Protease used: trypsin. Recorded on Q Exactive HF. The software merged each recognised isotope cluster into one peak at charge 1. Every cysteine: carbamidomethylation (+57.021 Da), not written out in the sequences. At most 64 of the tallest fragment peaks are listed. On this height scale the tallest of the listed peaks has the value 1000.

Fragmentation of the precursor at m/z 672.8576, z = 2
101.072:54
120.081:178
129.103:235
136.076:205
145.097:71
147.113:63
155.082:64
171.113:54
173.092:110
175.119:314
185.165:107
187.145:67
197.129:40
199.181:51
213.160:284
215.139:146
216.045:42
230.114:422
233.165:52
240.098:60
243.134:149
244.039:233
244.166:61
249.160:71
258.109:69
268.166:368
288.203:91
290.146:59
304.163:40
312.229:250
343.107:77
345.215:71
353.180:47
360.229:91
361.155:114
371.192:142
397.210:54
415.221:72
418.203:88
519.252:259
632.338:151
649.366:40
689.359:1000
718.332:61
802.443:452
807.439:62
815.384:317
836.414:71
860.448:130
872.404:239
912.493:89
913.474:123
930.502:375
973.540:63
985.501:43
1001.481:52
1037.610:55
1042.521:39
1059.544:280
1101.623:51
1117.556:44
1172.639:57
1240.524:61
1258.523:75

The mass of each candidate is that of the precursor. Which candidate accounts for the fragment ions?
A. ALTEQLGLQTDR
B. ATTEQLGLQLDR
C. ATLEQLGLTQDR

Candidate C, ATLEQLGLTQDR. The b and y ion matches total 9 for A, 4 for B and 12 for C.

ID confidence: 0.99
Assigned peaks: Q immonium = 101.072, a2 = 145.097, b2-H2O = 155.082, LG internal = 171.113, b2 = 173.092, y1 = 175.119, TL-CO internal = 187.145, TL-H2O internal = 197.129, TL internal = 215.139, TQ internal = 230.114, EQ-H2O internal = 240.098, LE internal = 243.134, EQ internal = 258.109, b3-H2O = 268.166, y2 = 290.146, LEQ-H2O internal = 353.180, LEQ internal = 371.192, b4-H2O = 397.210, b4 = 415.221, y3 = 418.203, y4 = 519.252, y5 = 632.338, y6 = 689.359, y7 = 802.443, y8-H2O = 912.493, y8-NH3 = 913.474, y8 = 930.502, y9-NH3 = 1042.521, y9 = 1059.544, y10 = 1172.639